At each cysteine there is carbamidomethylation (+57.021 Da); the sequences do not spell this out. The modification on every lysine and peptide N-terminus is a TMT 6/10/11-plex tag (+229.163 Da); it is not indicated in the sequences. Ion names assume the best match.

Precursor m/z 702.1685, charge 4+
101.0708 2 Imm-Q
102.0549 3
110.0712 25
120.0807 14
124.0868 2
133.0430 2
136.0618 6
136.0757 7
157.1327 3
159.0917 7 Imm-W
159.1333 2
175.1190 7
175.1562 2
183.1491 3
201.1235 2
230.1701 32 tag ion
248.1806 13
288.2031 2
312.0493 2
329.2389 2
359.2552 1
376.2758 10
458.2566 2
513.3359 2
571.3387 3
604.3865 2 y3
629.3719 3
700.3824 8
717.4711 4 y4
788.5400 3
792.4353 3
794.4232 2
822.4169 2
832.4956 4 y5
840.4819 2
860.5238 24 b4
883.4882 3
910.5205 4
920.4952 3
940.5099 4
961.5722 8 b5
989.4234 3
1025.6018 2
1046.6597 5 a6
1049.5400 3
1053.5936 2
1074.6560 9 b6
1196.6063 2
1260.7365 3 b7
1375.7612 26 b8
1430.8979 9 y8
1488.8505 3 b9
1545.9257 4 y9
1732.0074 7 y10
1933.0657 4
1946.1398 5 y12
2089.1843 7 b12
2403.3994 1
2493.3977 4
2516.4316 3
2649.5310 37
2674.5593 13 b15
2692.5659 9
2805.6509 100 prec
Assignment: KSADTLWDIQKDLKDL
Confidence: 0.99
Mods: only the fixed ones; Chemical formula: C116[13C]16H217N25[15N]4O36; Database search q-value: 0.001; Observed mass: 2804.645 Da; Order not shown by the fragments: K1-D4, Q10-K11, K14-D15

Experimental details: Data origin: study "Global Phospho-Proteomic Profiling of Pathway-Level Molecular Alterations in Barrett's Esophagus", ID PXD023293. The origin of the sample is Homo sapiens. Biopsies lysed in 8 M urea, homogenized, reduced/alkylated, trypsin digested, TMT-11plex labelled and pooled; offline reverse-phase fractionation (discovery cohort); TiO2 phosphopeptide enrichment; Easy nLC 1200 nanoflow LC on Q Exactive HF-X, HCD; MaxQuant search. The sample: material: esophageal biopsy; multiplexed: Barrett's esophagus, paired adjacent normal and non-Barrett's control biopsies. Digestion enzyme: trypsin. Data were collected on Q Exactive HF-X. Fragment peaks have been charge-reduced to 1+ wherever their charge could be determined.